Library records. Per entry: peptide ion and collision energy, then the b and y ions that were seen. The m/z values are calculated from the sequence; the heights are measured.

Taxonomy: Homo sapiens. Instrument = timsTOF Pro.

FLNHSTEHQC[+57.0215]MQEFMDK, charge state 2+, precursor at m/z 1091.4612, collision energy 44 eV
512.2616 (57) [b4+],
599.2936 (64) [b5+],
966.4428 (96) [b8+],
1094.5013 (100) [b9+],
1353.5385 (62) [y10+]

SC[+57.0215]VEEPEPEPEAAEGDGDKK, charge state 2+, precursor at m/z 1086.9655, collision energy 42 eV
248.0699 (57) [b2+],
275.2078 (73) [y2+],
347.1384 (100) [b3+],
390.2347 (26) [y3+],
447.2562 (46) [y4+],
476.1810 (81) [b4+],
562.2831 (37) [y5+],
605.2236 (96) [b5+],
619.3046 (42) [y6+],
702.2763 (55) [b6+],
748.3472 (57) [y7+],
819.3843 (33) [y8+],
831.3189 (92) [b7+],
890.4214 (46) [y9+],
1057.4143 (30) [b9+],
1116.5167 (76) [y11+],
1283.5096 (44) [b11+],
1342.6121 (42) [y13+],
1568.7075 (13) [y15+]

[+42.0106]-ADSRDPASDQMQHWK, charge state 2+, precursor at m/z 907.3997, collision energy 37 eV
470.2510 (74) [y3+],
587.2420 (91) [b5+],
857.4087 (57) [y6+],
957.3908 (100) [b9+],
1227.5575 (24) [y10+]

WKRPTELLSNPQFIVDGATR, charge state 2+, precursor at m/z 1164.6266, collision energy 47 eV
404.2252 (100) [y4+],
798.4257 (58) [b6+],
878.4730 (41) [y8+],
1103.5844 (46) [y10+],
1225.6688 (37) [b10+],
1304.6593 (46) [y12+]

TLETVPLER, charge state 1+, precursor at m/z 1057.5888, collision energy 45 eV
304.1616 (10) [y2+],
445.2293 (47) [b4+],
514.2984 (24) [y4+],
714.4145 (40) [y6+],
883.4771 (100) [b8+]

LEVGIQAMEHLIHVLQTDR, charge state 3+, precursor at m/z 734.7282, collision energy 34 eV
243.1339 (64) [b2+],
290.1459 (8) [y2+],
342.2024 (24) [b3+],
391.1936 (19) [y3+],
399.2238 (62) [b4+],
434.7354 (46) [y7++],
491.2774 (8) [y8++],
512.3079 (32) [b5+],
519.2521 (44) [y4+],
547.8195 (19) [y9++],
554.7764 (21) [b10++],
611.3184 (23) [b11++],
616.3489 (18) [y10++],
632.3362 (44) [y5+],
640.3665 (15) [b6+],
667.8605 (17) [b12++],
680.8702 (44) [y11++],
711.4036 (16) [b7+],
731.4046 (49) [y6+],
746.3904 (48) [y12++],
781.9090 (38) [y13++],
785.9241 (8) [b14++],
842.4440 (8) [b8+],
842.4662 (5) [b15++],
845.9383 (100) [y14++],
868.4636 (33) [y7+],
902.4803 (62) [y15++],
930.9911 (86) [y16++],
957.0193 (10) [b17++],
980.5253 (63) [y17++],
981.5476 (50) [y8+],
1014.5328 (7) [b18++],
1045.0466 (40) [y18++],
1094.6317 (16) [y9+],
1108.5455 (14) [b10+],
1221.6296 (4) [b11+],
1231.6906 (4) [y10+],
1562.8108 (7) [y13+]

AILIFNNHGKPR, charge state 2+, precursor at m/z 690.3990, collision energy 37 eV
272.1717 (72) [y2+],
298.2125 (43) [b3+],
400.2667 (100) [y3+],
457.2881 (89) [y4+],
594.3470 (73) [y5+],
708.3900 (47) [y6+],
822.4329 (28) [y7+],
969.5013 (56) [y8+],
1082.5853 (48) [y9+],
1195.6694 (15) [y10+]